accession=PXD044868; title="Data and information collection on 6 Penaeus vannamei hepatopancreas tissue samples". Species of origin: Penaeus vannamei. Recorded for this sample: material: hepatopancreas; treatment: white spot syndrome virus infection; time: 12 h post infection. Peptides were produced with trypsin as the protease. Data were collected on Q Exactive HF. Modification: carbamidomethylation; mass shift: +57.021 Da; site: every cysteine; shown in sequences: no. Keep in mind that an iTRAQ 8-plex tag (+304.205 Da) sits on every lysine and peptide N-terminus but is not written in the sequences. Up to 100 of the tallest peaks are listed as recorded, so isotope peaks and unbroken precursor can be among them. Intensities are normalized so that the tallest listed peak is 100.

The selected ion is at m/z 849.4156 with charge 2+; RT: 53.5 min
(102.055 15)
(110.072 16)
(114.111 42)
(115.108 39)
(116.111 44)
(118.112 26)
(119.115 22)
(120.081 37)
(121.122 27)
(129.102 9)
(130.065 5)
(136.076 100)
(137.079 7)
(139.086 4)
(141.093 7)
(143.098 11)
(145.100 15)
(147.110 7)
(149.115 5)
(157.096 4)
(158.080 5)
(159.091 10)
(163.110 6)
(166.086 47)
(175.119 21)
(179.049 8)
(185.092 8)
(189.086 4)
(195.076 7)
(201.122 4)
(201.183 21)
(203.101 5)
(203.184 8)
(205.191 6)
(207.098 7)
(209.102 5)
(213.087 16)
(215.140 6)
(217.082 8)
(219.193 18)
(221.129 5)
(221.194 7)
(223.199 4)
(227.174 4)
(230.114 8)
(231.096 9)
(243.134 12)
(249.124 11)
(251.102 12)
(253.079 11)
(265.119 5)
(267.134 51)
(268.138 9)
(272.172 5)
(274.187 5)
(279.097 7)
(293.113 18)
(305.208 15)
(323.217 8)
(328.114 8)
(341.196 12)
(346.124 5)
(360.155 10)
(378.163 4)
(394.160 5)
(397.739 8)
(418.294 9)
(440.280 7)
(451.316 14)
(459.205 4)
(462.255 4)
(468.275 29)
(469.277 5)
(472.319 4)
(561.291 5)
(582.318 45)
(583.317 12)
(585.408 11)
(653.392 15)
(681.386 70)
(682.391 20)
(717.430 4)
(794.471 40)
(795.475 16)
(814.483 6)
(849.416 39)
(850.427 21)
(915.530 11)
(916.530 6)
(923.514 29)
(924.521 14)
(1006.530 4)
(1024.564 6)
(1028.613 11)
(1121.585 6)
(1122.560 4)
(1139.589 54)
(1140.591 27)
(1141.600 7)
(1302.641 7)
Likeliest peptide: YNVLETDYETF
Reliability: high
Alternative assignments: none found
Theoretical neutral mass: 1696.8139 Da
Error: +1.6 ppm
Explained intensity: 69%
Backbone bonds with an ion: 10 of 10
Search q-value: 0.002
From protein: Apolipoprotein D (C7M84_011598, A0A3R7PL86)
Residues: 144-154
Species: Penaeus vannamei
Neutral mass: 1696.817 Da
Residues whose order the peaks leave open: none
Fragment matches:
| m/z | ion |
|---|---|
| 166.09 | y1 |
| 267.13 | y2 |
| 468.28 | b1 |
| 582.32 | b2 |
| 681.39 | b3 |
| 794.47 | b4 |
| 923.51 | b5 |
| 1024.56 | b6 |
| 1139.59 | b7 |
| 1302.64 | b8 |
| 249.12 | y2-H2O |
| 378.16 | y3-H2O |
| 1121.59 | b7-H2O |
| 1122.56 | b7-NH3 |
| 440.28 | a1 |
| 653.39 | a3 |
| 849.42 | precursor++ |
| 189.09 | int(TD-CO) |
| 203.10 | int(ET-CO) |
| 213.09 | int(ET-H2O) |
| 215.14 | int(LE-CO) |
| 217.08 | int(TD) |
| 231.10 | int(ET) |
| 243.13 | int(LE) |
| 251.10 | int(DY-CO) |
| 265.12 | int(YE-CO) |
| 279.10 | int(DY) |
| 293.11 | int(YE) |
| 328.11 | int(ETD-H2O) |
| 346.12 | int(ETD) |
| 394.16 | int(YET) |
| 459.21 | int(LETD) |
| 102.06 | imm E |
| 136.08 | imm Y |
| 114.11 | reporter |
| 115.11 | reporter |
| 116.11 | reporter |
| 118.11 | reporter |
| 119.12 | reporter |
| 121.12 | reporter |
| 137.08 | imm Y isotope |
| 268.14 | y2 isotope |
| 469.28 | b1 isotope |
| 583.32 | b2 isotope |
| 682.39 | b3 isotope |
| 795.48 | b4 isotope |
| 924.52 | b5 isotope |
| 1140.59 | b7 isotope |
| 1141.60 | b7 2nd isotope |